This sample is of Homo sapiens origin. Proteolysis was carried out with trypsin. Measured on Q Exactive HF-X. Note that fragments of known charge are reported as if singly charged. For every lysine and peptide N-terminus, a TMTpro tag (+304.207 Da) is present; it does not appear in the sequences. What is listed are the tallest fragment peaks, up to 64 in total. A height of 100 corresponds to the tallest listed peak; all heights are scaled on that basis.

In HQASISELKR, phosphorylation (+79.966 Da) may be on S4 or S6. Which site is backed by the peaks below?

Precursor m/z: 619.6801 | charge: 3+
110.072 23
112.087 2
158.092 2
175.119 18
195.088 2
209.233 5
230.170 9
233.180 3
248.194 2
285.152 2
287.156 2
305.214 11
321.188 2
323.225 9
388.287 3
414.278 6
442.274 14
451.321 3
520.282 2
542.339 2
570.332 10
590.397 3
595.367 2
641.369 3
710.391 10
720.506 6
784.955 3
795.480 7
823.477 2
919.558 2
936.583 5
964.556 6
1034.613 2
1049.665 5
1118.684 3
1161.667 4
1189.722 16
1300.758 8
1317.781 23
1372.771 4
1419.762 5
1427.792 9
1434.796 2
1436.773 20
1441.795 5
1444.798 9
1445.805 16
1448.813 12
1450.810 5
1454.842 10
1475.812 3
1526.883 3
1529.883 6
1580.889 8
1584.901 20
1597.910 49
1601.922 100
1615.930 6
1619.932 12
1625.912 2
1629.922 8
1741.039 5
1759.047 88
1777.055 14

S4 accounts for y5 at 936.583 and y6 at 1049.665, which S6 cannot do. The residue carrying it is S4: HQAS(+79.97)ISELKR.

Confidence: high
Assigned peaks:
m/z 110.072: H immonium
m/z 1317.781: y9-H3PO4
m/z 175.119: y1
m/z 1189.722: y8-H3PO4
m/z 442.274: b1
m/z 305.214: cleaved tag
m/z 710.391: b4-H3PO4
m/z 570.332: b2
m/z 720.506: y3
m/z 414.278: a1
m/z 1049.665: y6
m/z 936.583: y5
m/z 1118.684: y7-H3PO4
m/z 641.369: b3
m/z 590.397: y2-NH3
m/z 112.087: R-NH3 immonium
m/z 321.188: b3++
m/z 158.092: y1-NH3
m/z 919.558: y5-NH3
m/z 542.339: a2
m/z 520.282: b7-H3PO4++
m/z 823.477: b5-H3PO4
m/z 595.367: y8-H3PO4++